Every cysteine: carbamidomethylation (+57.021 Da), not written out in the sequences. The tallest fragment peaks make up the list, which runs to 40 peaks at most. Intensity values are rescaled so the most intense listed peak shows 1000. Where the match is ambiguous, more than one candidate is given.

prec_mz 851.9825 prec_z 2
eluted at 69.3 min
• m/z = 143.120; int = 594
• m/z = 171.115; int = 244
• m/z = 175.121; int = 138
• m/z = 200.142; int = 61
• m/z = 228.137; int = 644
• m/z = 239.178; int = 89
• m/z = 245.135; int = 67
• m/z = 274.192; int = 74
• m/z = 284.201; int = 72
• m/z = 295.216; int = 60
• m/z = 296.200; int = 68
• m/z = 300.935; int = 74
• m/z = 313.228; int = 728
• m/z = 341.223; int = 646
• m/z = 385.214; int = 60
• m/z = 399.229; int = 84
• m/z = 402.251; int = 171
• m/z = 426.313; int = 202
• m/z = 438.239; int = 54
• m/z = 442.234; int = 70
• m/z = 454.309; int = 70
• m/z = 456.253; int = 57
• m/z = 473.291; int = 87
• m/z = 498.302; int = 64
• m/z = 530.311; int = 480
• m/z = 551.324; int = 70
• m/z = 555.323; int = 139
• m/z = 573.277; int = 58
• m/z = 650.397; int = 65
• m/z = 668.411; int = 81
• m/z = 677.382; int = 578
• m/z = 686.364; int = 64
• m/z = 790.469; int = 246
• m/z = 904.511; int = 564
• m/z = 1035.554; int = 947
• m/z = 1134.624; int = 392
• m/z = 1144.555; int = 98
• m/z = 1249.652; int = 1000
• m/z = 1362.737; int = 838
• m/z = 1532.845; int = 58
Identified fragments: y12 (1249.652), y10 (1035.554), y13 (1362.737), a4 (313.228), b4 (341.223), b3 (228.137), a2 (143.120), y7 (677.382), y9 (904.511), y6 (530.311), y11 (1134.624), y8 (790.469), b2 (171.115), a5 (426.313), y4 (402.251), y1 (175.121), y5 (473.291), int(GIID) (399.229), b7 (668.411), y2 (274.192), int(IGI) (284.201), b5 (454.309), b6-H2O (551.324), b7-H2O (650.397), a3 (200.142), y15 (1532.845)
Hits:
#1 GIGIIDVMNLFGAGAVR [0.99]
Modifications: none
Elemental formula: C76H127N21O21S
Theoretical neutral mass: 1701.9236 Da
Precursor mass error: +15.7 ppm
Matched intensity: 90%
Cleavages seen: 14 of 16
Stretches of unproven order: G1-I2, G14-A15

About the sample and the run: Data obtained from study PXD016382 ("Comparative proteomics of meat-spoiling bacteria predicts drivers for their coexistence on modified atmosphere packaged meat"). The proteins underwent trypsin digestion. Instrument: Q Exactive HF-X (fragmentation by HCD).